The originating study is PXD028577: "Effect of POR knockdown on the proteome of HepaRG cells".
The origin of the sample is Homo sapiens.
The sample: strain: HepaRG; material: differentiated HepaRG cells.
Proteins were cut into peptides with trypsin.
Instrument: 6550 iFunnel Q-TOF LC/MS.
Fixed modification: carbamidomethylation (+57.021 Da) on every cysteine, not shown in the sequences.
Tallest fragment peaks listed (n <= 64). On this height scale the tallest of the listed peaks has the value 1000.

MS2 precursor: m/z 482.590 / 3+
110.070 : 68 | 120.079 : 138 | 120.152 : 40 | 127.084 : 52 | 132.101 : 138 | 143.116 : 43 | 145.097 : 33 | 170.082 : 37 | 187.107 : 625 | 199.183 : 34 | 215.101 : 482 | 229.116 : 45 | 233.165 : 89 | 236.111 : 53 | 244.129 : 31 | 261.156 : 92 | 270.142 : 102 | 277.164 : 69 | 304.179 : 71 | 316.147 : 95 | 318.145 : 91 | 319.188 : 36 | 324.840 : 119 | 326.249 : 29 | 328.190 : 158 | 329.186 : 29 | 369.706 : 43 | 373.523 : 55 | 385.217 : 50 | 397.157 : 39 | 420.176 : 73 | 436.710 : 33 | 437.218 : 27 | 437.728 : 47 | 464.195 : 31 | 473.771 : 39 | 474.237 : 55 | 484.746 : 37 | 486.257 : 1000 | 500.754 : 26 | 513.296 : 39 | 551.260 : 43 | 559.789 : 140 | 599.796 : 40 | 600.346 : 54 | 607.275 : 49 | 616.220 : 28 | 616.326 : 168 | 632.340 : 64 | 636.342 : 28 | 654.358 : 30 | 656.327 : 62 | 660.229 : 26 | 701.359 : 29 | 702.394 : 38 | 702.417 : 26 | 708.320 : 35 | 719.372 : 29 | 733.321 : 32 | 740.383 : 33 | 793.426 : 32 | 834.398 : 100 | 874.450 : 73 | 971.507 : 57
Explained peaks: 277.164 is y4²⁺; 654.358 is y5; 874.450 is y7; 437.728 is y7²⁺; 971.507 is y8; 486.257 is y8²⁺; 559.789 is y9²⁺; 616.326 is y10²⁺; 215.101 is b2; 328.190 is b3; 187.107 is a2; 318.145 is internal PGY; 110.070 is imm H; 120.079 is imm F
Proposed peptide: DVLFPGYTHLQR, probability 0.99
Modified residues: none
Molecular formula: C67H100N18O18
Theoretical neutral mass: 1444.7463 Da
Share of listed intensity explained: 56%
Protein: Argininosuccinate lyase (ASL, P04424)
Taxon: Homo sapiens